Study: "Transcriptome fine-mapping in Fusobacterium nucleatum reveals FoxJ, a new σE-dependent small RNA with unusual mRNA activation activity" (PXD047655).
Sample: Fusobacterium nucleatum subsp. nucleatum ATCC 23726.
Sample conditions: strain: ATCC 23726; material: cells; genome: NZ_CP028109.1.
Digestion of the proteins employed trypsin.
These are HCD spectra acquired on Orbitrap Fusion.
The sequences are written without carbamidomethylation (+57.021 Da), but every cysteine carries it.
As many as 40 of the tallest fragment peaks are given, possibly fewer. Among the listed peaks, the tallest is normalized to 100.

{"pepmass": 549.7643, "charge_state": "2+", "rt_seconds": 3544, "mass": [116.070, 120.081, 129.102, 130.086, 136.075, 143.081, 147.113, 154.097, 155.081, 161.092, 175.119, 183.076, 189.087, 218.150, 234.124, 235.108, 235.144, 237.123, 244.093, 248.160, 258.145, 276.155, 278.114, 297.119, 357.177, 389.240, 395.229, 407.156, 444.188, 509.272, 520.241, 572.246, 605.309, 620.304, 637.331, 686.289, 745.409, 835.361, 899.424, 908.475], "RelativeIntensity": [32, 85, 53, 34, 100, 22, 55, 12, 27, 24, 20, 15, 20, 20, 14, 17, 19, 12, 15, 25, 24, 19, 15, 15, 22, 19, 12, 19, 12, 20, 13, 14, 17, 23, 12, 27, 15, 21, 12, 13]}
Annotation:
- 147.113: y1
- 248.160: y2
- 395.229: y3
- 509.272: y4
- 637.331: y5
- 899.424: y7
- 129.102: y1-H2O
- 130.086: y1-NH3
- 620.304: y5-NH3
- 183.076: b2-NH3
- 297.119: b3-H2O
- 444.188: b4-H2O
- 572.246: b5-H2O
- 686.289: b6-H2O
- 120.081: immonium F
Top hit: QADFQNFTK, probability 0.99
Chemical formula: C49H71N13O16 | Calculated monoisotopic mass: 1097.5142 Da | Error: -0.1 ppm | Intensity explained: 43% | Bonds covered: 6 of 8 | Source protein: Protein GrpE (grpE, Q8RH07) | Organism: Fusobacterium nucleatum | Observed mass: 1097.514 Da | Residues the ladder does not order: Q1-A2, D3-F4